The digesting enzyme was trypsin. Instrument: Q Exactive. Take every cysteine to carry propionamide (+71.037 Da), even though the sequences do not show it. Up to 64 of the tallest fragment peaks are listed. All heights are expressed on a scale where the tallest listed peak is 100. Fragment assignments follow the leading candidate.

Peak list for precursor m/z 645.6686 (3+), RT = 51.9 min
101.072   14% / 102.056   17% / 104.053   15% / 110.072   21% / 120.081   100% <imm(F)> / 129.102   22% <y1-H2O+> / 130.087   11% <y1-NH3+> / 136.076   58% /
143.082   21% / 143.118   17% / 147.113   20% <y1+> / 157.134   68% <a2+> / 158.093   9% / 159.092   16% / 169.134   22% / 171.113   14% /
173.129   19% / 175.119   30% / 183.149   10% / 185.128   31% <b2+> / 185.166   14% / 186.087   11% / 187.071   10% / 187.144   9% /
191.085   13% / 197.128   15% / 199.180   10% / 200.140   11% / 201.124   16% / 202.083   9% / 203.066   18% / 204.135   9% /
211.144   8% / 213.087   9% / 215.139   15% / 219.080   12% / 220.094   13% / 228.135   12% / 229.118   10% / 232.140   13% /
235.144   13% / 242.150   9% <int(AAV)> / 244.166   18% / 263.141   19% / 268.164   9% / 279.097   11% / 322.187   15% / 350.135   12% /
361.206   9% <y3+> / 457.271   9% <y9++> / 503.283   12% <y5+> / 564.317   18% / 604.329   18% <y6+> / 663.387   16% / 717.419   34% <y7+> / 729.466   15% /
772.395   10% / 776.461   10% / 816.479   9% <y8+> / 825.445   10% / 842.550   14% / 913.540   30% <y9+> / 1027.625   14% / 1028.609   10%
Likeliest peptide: AIADGDFFANPVLTAAVDK
Chance of being right: 90%
Theoretical neutral mass: 1933.9785 Da | Precursor mass error: +2.8 ppm | Cleavages seen: 8 of 18 | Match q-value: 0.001 | Residues whose order the peaks leave open: A1-I2, A3-N10, V17-D18